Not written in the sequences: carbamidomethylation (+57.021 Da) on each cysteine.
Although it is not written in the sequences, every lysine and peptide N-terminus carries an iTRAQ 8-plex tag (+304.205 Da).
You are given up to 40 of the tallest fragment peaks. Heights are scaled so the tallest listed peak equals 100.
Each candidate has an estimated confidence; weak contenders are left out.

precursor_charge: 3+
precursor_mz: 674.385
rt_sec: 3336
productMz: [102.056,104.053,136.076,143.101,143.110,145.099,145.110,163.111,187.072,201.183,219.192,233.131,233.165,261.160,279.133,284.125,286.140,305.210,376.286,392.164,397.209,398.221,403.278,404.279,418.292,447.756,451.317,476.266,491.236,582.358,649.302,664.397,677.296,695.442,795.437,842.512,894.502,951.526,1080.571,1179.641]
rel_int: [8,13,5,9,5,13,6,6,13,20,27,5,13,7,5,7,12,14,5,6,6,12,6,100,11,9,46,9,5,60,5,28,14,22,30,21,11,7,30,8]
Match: VPYMVGEVFIMK
Assignment confidence: 99%
Calculated monoisotopic mass: 2020.1351 Da; Explained intensity: 74%; Protein's organism: Penaeus vannamei
Interpreted peaks:
451.32 → y_1
582.36 → y_2
695.44 → y_3
842.51 → y_4
404.28 → b_1
664.40 → b_3
795.44 → b_4
894.50 → b_5
951.53 → b_6
1080.57 → b_7
1179.64 → b_8
376.29 → a_1
187.07 → internal-GE
233.17 → internal-FI-CO
261.16 → internal-FI
286.14 → internal-VGE
392.16 → internal-PYM
677.30 → internal-PYMVGE
102.06 → immonium E
104.05 → immonium M
136.08 → immonium Y
305.21 → whole tag

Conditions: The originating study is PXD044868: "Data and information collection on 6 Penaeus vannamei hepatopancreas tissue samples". The sample was obtained from Penaeus vannamei. Recorded for this sample: material: hepatopancreas; treatment: white spot syndrome virus infection; time: 12 h post infection. Peptides were generated by digestion with trypsin. The instrument was Q Exactive HF.